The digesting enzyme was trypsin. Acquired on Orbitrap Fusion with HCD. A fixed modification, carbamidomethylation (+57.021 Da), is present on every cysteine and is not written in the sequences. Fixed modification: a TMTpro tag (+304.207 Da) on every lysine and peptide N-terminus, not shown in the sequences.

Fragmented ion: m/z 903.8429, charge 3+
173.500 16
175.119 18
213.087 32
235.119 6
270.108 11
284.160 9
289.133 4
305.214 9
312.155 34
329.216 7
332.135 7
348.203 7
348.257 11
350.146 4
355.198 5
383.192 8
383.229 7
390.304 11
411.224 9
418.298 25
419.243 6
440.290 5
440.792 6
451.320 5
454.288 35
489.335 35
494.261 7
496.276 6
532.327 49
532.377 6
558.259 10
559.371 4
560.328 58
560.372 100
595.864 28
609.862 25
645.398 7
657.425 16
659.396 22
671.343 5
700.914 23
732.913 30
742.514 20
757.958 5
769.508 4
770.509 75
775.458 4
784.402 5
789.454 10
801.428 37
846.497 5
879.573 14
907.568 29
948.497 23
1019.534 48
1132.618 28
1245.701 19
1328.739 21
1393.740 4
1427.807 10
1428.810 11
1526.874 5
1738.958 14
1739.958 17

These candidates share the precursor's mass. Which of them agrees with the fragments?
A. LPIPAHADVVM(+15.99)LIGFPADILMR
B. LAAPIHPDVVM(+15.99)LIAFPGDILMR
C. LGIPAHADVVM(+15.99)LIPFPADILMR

Option B. Matched b and y ion counts: 12 for A, 20 for B and 4 for C.

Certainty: confident
Peak labels: 175.119 -> y1+ +R, 419.243 -> y3+ +LM, 532.327 -> y4+ +I, 801.428 -> y7+ +PGD, 948.497 -> y8+ +F, 1019.534 -> y9+ +A, 1132.618 -> y10+ +I, 1245.701 -> y11+ +L, 418.298 -> b1+ +L, 489.335 -> b2+ +A, 560.372 -> b3+ +A, 657.425 -> b4+ +P, 770.509 -> b5+ +I, 907.568 -> b6+ +H, 454.288 -> b6++, 560.328 -> b8++ +PD, 609.862 -> b9++ +V, 659.396 -> b10++ +V, 732.913 -> b11++ +M(+15.99), 789.454 -> b12++ +L, 289.133 -> y2-NH3+, 784.402 -> y7-NH3+, 1328.739 -> y12-CH4SO+, 1427.807 -> y13-CH4SO+, 1526.874 -> y14-CH4SO+, 1738.958 -> y16-CH4SO+, 390.304 -> a1+, 532.377 -> a3+, 742.514 -> a5+, 879.573 -> a6+, 213.087 -> internal-PD, 235.119 -> internal-HP, 270.108 -> internal-PGD, 312.155 -> internal-PDV, 348.203 -> internal-PIH, 350.146 -> internal-HPD, 383.192 -> internal-PGDI, 411.224 -> internal-PDVV, 496.276 -> internal-PGDIL, 558.259 -> internal-PDVVM(+15.99), 671.343 -> internal-PDVVM(+15.99)L, 305.214 -> whole tag, 1428.810 -> y13-CH4SO+ isotope, 1739.958 -> y16-CH4SO+ isotope